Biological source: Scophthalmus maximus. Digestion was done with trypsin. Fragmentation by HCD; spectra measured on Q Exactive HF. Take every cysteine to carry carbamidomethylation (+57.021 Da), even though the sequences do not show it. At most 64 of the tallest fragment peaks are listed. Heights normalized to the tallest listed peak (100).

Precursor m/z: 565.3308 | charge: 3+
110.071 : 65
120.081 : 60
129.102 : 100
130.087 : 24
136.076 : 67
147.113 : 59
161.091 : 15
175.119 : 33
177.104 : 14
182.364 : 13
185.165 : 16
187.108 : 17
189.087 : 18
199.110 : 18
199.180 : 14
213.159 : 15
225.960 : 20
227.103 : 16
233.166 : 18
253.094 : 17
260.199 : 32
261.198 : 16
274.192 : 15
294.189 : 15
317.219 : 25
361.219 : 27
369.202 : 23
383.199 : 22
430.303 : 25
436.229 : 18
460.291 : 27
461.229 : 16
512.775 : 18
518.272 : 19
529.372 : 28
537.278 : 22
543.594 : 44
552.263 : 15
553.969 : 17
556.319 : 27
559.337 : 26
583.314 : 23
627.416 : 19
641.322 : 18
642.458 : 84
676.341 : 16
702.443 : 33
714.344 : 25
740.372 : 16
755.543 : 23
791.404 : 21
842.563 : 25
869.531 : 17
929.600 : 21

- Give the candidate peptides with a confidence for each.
  TSDHKPVSSLLVIGIK
Match probability: 0.99

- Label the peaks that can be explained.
  imm. H = 110.071, y1-H2O = 129.102, y1-NH3 = 130.087, y1 = 147.113, a2 = 161.091, b2 = 189.087, y2 = 260.199, y3 = 317.219, b7(2+) = 383.199, y4 = 430.303, b9-H2O(2+) = 461.229, y5 = 529.372, parent-H2O(3+) = 559.337, b11(2+) = 583.314, y12(2+) = 627.416, y6 = 642.458, y7 = 755.543, y8 = 842.563, y9 = 929.600

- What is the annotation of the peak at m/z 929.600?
  m/z 929.600 is y9: the last 9 residues (SSLLVIGIK), charge 1+.

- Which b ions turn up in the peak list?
  b2, b7 and b11.

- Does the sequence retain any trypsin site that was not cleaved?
  There are none.